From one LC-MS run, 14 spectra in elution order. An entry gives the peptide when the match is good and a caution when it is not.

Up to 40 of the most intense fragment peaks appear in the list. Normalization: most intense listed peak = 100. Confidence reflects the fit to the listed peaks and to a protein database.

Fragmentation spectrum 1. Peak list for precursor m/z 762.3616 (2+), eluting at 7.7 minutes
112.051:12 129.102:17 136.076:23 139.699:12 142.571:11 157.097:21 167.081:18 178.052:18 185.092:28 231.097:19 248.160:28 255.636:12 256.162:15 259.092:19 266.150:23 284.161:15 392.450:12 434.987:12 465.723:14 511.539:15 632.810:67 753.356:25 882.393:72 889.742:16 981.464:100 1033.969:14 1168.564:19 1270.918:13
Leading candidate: EEPSVVESTTTDTK at M+1
Confidence: strong
Bond coverage: 5 of 13
Ions assigned: y9 (981.464); y8 (882.393); y12(2+) (632.810); y2 (248.160); int(PS) (185.092); y7 (753.356); int(PSV-18) (266.150); int(PS-28) (157.097); a2 (231.097); b2 (259.092); int(PS-18) (167.081); y1-18 (129.102); int(PSV) (284.161)

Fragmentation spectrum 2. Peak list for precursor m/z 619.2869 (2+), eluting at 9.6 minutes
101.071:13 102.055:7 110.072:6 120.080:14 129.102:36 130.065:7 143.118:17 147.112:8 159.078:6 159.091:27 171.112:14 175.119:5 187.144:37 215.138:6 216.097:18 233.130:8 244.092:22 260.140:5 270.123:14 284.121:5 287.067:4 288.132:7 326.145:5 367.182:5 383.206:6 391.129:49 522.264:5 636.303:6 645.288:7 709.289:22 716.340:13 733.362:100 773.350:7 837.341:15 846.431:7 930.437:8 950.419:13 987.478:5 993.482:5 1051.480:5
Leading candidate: NEM(+15.99)IPNNFGGK at M+1
Confidence: very strong
Bond coverage: 6 of 10
Ions assigned: y7 (733.362); b3 (391.129); y1-18 (129.102); b2 (244.092); a2 (216.097); immonium F (120.080); y7-17 (716.340); y1 (147.112); y8 (846.431); immonium E (102.055); y6 (636.303); y9 (993.482); int(PNN) (326.145); y7(2+) (367.182); y5 (522.264)

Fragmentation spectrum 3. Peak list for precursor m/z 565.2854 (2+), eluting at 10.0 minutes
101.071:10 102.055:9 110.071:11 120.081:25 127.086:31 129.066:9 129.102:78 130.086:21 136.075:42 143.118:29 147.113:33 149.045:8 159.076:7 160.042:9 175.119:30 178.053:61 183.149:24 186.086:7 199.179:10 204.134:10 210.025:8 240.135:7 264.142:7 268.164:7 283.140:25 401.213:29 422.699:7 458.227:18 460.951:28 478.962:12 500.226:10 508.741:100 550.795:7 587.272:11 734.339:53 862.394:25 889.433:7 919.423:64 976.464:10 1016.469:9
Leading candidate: LPGQFE(+57.02)PER
Confidence: weak
Other possibilities: LPGQFEPE(+57.02)R [very weak]
These differ only in where the modification sits.
Ions assigned, taking the likeliest candidate: y8(2+) (508.741); y7 (919.423); y5 (734.339); y1 (175.119); y3 (401.213); int(PGQ) (283.140); y6 (862.394); immonium F (120.081); a2 (183.149); y4 (587.272); y8-17(2+) (500.226); immonium Q (101.071); immonium E (102.055); y8 (1016.469); int(GQ) (186.086); b3 (268.164); y6-18(2+) (422.699)

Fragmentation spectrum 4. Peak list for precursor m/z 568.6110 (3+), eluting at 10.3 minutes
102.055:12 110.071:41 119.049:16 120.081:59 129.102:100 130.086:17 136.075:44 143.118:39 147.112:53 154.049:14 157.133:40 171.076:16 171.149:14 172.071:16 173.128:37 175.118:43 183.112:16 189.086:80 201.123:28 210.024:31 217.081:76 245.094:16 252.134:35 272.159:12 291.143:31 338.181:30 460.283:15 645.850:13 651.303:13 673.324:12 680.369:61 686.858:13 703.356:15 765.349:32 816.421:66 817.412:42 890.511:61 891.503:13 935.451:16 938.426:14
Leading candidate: SENPM(+15.99)HTPLGYSVVR at M+1
Confidence: moderate
Ions assigned: a2 (189.086); b2 (217.081); y8 (890.511); y6 (680.369); immonium Y (136.075); y1 (175.118); immonium H (110.071); y4 (460.283); y12(2+) (686.858); immonium E (102.055)

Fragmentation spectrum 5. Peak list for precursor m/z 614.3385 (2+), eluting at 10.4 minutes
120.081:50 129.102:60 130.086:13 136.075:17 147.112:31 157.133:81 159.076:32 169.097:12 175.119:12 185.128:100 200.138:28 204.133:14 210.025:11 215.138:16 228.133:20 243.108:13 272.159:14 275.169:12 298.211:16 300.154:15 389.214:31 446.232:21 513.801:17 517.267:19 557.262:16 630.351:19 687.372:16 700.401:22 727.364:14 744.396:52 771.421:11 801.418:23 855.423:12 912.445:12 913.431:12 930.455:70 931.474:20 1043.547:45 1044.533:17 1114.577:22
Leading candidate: LALE(+57.02)NLQNQK
Confidence: moderate
Ions assigned: b2 (185.128); a2 (157.133); y7 (930.455); y1-18 (129.102); y6 (744.396); y8 (1043.547); y3 (389.214); y1 (147.112); int(NL-28) (200.138); y9 (1114.577); int(NL) (228.133); y5 (630.351); y4 (517.267); b3 (298.211); int(LE(+57.02)) (300.154); int(LE(+57.02)-28) (272.159); y6-17 (727.364); int(QN) (243.108); y1-17 (130.086); y7-18 (912.445); y7-17 (913.431); y2 (275.169)

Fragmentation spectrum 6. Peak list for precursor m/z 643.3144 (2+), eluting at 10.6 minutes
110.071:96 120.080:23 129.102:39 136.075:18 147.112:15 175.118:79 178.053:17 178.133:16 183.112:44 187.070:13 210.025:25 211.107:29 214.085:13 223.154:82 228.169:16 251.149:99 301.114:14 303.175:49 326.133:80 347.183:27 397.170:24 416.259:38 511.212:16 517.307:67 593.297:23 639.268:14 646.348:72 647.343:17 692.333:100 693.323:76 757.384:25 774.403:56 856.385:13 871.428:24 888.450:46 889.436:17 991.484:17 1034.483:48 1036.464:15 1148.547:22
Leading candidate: HLNIDPEQYR at M+1
Confidence: weak
Ions assigned: y5 (692.333); b2 (251.149); immonium H (110.071); a2 (223.154); y1 (175.118); y8 (1034.483); b3-18 (347.183); b5 (593.297); immonium Y (136.075)

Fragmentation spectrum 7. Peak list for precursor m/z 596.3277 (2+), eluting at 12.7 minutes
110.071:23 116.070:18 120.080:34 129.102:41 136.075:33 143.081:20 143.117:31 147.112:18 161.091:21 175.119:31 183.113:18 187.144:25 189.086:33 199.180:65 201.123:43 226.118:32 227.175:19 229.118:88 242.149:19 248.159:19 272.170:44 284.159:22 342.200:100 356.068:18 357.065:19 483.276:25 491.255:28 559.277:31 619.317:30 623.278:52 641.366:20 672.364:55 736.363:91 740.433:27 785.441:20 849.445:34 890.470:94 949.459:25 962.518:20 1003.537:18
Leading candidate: IDLIITNM(+15.99)NK at M+1
Confidence: very strong
Bond coverage: 5 of 9
Ions assigned: b3 (342.200); y6 (736.363); b2 (229.118); y6-64 (672.364); y5 (623.278); a2 (201.123); y1-18 (129.102); y7 (849.445); y5-64 (559.277); y1 (147.112)

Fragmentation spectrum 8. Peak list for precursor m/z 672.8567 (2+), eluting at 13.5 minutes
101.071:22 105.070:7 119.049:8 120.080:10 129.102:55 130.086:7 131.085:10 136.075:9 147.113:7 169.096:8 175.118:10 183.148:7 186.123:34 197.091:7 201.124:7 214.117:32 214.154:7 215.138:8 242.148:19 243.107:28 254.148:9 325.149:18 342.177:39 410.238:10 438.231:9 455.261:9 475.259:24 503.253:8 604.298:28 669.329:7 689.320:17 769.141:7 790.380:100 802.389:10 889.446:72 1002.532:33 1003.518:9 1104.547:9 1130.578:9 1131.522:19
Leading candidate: VNQLVWEVNSR at M+1
Confidence: very strong
Bond coverage: 7 of 10
Ions assigned: y6 (790.380); y7 (889.446); b3 (342.177); a2 (186.123); y8 (1002.532); b2 (214.117); int(NQ) (243.107); y5 (604.298); y4 (475.259); immonium Q (101.071); int(QL) (242.148); b3-17 (325.149); y1 (175.118); y9 (1130.578); b4 (455.261); b4-17 (438.231); b2-17 (197.091); int(QL-28) (214.154)

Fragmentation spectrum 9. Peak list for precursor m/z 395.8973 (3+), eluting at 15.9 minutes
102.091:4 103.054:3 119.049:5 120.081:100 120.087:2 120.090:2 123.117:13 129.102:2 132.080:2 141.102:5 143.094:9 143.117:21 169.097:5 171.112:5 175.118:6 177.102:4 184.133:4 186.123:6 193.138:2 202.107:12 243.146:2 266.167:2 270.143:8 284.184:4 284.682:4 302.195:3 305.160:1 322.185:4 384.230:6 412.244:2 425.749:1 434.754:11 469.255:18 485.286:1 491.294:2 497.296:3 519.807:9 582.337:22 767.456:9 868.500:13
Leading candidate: FGITK(+57.02)IFFR
Confidence: strong
Bond coverage: 8 of 8
Ions assigned: immonium F (120.081); y4 (582.337); int(GI-28) (143.117); y3 (469.255); y6 (868.500); y6(2+) (434.754); y5 (767.456); y8(2+) (519.807); y1 (175.118); y5(2+) (384.230); int(GI) (171.112); y2 (322.185); a2 (177.102); y7(2+) (491.294); y6-18(2+) (425.749); y2-17 (305.160)

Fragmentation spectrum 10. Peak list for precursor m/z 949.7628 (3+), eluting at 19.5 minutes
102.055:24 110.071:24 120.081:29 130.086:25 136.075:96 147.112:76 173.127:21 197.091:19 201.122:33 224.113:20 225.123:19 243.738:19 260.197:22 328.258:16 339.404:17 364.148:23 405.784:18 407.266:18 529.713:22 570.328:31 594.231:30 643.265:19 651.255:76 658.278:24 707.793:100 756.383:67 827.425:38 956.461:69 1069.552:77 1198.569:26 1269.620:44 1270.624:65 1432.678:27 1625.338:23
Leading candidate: AVAHTSDM(+15.99)GGDENLYAELEAGEYFIK at M+1
Confidence: very strong
Bond coverage: 14 of 25
Ions assigned: b14(2+) (707.793); immonium Y (136.075); y9 (1069.552); y1 (147.112); b13(2+) (651.255); y8 (956.461); y6 (756.383); y11 13C (1270.624); y11 (1269.620); y7 (827.425); y4 (570.328); b12(2+) (594.231); immonium F (120.081); y12 (1432.678); y10 (1198.569); y1-17 (130.086); immonium H (110.071); immonium E (102.055); int(YAE) (364.148); b11(2+) (529.713); y2 (260.197); y3 (407.266)

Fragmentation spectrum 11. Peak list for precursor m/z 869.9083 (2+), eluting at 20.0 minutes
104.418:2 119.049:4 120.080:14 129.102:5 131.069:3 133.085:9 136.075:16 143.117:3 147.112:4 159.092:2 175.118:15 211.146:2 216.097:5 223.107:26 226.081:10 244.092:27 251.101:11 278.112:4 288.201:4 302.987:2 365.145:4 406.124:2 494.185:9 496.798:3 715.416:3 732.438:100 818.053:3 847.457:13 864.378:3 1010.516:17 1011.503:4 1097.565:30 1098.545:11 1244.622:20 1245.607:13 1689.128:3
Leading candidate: SYNEFSYDPSFLLR at M+1
Confidence: very strong
Bond coverage: 9 of 13
Ions assigned: y6 (732.438); y9 (1097.565); int(NE) (244.092); a2 (223.107); y10 (1244.622); y8 (1010.516); immonium Y (136.075); y1 (175.118); immonium F (120.080); y7 (847.457); b2 (251.101); int(NE-18) (226.081); b4 (494.185); int(NE-28) (216.097); int(YN) (278.112); y2 (288.201); b3 (365.145); y6-17 (715.416)

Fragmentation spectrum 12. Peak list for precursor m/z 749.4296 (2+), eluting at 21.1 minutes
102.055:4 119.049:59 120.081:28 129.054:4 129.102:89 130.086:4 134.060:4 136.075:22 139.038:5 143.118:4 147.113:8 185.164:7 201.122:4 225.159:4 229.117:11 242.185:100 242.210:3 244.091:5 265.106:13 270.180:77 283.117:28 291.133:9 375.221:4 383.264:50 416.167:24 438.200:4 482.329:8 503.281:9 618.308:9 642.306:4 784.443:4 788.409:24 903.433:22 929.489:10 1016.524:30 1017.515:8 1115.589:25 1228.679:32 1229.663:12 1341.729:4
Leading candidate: (+57.02)-VLLVIDGLDQLDK
Confidence: moderate
Ions assigned: a2 (242.185); a1 (129.102); b2 (270.180); b3 (383.264); y11 (1228.679); y9 (1016.524); y10 (1115.589); y7 (788.409); y8 (903.433); int(ID) (229.117); y4 (503.281); y5 (618.308); y1 (147.113); b4 (482.329); int(DQ) (244.091); int(ID-28) (201.122); y1-17 (130.086); y3 (375.221)

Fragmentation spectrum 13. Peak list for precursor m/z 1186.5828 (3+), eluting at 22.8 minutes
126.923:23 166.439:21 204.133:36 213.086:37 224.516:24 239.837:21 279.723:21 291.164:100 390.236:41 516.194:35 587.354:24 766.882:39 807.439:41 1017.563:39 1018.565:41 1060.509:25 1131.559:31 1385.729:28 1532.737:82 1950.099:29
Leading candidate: SFTPSSPPPLSLPEPDLSSSPTSDDPIFGNVVSGK at M+2
Confidence: weak
Ions assigned: y3 (291.164); y15 (1532.737); y10 13C (1018.565); y8 (807.439); y4 (390.236); y15(2+) (766.882); y10 (1017.563); int(PD) (213.086); y2 (204.133); int(PTSDD) (516.194)

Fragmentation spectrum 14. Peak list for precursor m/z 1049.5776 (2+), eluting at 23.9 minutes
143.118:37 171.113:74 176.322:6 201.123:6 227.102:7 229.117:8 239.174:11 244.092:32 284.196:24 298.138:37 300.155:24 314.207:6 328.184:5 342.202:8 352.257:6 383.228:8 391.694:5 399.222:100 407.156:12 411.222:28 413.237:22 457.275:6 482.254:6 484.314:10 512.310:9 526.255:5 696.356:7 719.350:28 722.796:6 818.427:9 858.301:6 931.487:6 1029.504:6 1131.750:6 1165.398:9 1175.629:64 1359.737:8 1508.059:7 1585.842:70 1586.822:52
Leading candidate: AVLDIPEALPFLVTEENVK at M+1
Confidence: strong
Bond coverage: 8 of 18
Ions assigned: b4 (399.222); b2 (171.113); y14 (1585.842); y10 (1175.629); int(PEA) (298.138); a2 (143.118); int(EN) (244.092); int(IPEA) (411.222); y6 (719.350); b3 (284.196); a5 (484.314); b5 (512.310); y7 (818.427); int(LDI) (342.202); y12 (1359.737); int(LD) (229.117); int(PE) (227.102); int(LVT) (314.207); int(VT) (201.123); int(VLD) (328.184)

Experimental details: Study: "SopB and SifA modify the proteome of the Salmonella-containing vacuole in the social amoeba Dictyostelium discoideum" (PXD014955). Species in the dataset: Dictyostelium discoideum and Salmonella enterica subsp. enterica serovar Typhimurium str. 14028S. Sample conditions: fraction: gel slice 2. Protein digestion was performed with trypsin. The fragmentation method was HCD, and the measurements were made on Q Exactive.